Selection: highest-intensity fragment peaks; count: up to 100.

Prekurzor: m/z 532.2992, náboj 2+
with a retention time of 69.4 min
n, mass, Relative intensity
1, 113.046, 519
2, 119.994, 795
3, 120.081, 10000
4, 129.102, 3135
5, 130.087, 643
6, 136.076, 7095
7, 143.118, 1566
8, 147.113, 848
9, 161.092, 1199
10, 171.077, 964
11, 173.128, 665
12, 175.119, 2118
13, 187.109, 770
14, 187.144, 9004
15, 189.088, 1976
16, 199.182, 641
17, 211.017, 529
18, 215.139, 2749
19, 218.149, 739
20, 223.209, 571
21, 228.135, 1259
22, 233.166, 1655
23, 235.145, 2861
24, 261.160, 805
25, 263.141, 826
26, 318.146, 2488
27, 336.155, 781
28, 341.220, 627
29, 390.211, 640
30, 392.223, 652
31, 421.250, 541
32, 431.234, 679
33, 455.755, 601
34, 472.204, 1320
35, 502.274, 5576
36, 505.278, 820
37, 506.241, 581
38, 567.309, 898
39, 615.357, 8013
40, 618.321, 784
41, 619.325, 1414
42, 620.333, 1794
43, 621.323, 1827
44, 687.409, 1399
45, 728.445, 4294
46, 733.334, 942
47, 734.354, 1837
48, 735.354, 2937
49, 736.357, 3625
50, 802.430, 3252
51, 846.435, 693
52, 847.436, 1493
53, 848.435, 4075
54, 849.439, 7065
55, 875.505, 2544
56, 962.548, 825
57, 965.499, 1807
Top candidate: TSFLLAQQR 99%
PTMs: none
Precursor mass error: +1.6 ppm
Matched intensity: 34%
Bond coverage: 7 of 8
Protein's organism: Mus musculus
Precursor neutral mass: 1062.584 Da
Order taken from the database: none
Labelled peaks:
175.12: y1
431.23: y3
502.27: y4
615.36: y5
728.45: y6
875.51: y7
962.55: y8
189.09: b2
336.16: b3
171.08: b2-H2O
318.15: b3-H2O
161.09: a2
120.08: Imm-F

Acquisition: The biological source of the sample is Mus musculus. Proteolytic enzyme: trypsin. MS/MS on Orbitrap Exploris 480, fragmentation by HCD.